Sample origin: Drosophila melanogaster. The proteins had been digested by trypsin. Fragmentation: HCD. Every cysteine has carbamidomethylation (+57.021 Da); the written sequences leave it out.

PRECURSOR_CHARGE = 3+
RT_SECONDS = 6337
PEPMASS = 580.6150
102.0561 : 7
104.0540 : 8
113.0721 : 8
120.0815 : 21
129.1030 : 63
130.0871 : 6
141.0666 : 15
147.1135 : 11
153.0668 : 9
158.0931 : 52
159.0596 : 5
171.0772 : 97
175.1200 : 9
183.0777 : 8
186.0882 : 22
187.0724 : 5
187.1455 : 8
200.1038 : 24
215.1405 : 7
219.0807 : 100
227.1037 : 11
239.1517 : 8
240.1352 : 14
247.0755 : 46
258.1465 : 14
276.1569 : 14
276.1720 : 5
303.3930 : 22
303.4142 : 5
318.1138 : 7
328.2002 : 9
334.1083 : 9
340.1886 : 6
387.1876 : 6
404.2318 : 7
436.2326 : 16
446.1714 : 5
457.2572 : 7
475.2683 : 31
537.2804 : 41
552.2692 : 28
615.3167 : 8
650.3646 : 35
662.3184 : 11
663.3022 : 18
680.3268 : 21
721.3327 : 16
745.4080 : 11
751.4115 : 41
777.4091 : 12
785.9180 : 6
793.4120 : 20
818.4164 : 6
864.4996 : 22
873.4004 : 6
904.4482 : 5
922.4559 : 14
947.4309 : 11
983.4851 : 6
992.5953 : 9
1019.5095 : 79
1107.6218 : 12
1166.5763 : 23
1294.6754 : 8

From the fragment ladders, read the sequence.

The 3+ precursor at m/z 580.6150 corresponds to a neutral mass of 1738.823 Da.

y ladder, read from the C-terminal end, beginning with water plus a proton (19.018):
y1 147.1135: +128.0957 = K
y2 276.1569: +129.0434 = E
y4 552.2692: +276.1123 = a gap that could be E + F
y5 680.3268: +128.0576 = Q
y6 793.4120: +113.0852 = L/I
y7 922.4559: +129.0439 = E
y8 1019.5095: +97.0536 = P
y9 1166.5763: +147.0668 = F
y10 1294.6754: +128.0991 = K
From: last y ion; to: whole peptide (MH+); difference: 445.16 = a gap, left open

Here is the b series, read from the N-terminus and starting from a proton (1.007):
b2 247.0755: +246.0682 = a gap that could be D + M
b3 318.1138: +71.0383 = A
b4 446.1714: +128.0576 = Q
b6 721.3327: +275.1613 = a gap that could be F + K
b8 947.4309: +226.0982 = a gap that could be E + P

Reading, N- to C-terminus: (246.0682 Da)AQKFPELQ(276.1123 Da)EK (unresolved stretches are given as masses). Read L as L or I.

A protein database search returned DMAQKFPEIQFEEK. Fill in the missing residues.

246.0682 Da is DM, whose residues add up to 246.067.
276.1123 Da is FE, whose residues add up to 276.111.
Peptide mass: 1738.824 Da (calculated).

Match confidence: 90%
Interpreted peaks: 102.0561 (Imm-E), 104.0540 (Imm-M), 120.0815 (Imm-F), 129.1030 (y1-H2O), 130.0871 (y1-NH3), 147.1135 (y1), 200.1038 (int. AQ), 219.0807 (a2), 227.1037 (int. PE), 247.0755 (b2), 258.1465 (y2-H2O), 276.1569 (y2), 276.1720 (int. KF), 318.1138 (b3), 328.2002 (int. AQK), 340.1886 (int. PEI), 387.1876 (y3-H2O), 404.2318 (int. QKF), 446.1714 (b4), 475.2683 (int. AQKF), 552.2692 (y4), 615.3167 (int. PEIQF), 662.3184 (y5-H2O), 663.3022 (y5-NH3), 680.3268 (y5), 721.3327 (b6), 793.4120 (y6), 904.4482 (y7-H2O), 922.4559 (y7), 947.4309 (b8), 1019.5095 (y8), 1166.5763 (y9), 1294.6754 (y10)
Likely interfering peptide: NAGEM(ox)IDKLTLTFNR [z=3] - 175.1200 (y1), 186.0882 (b2), 436.2326 (y3), 537.2804 (y4), 650.3646 (y5), 751.4115 (y6), 864.4996 (y7), 992.5953 (y8), 1107.6218 (y9)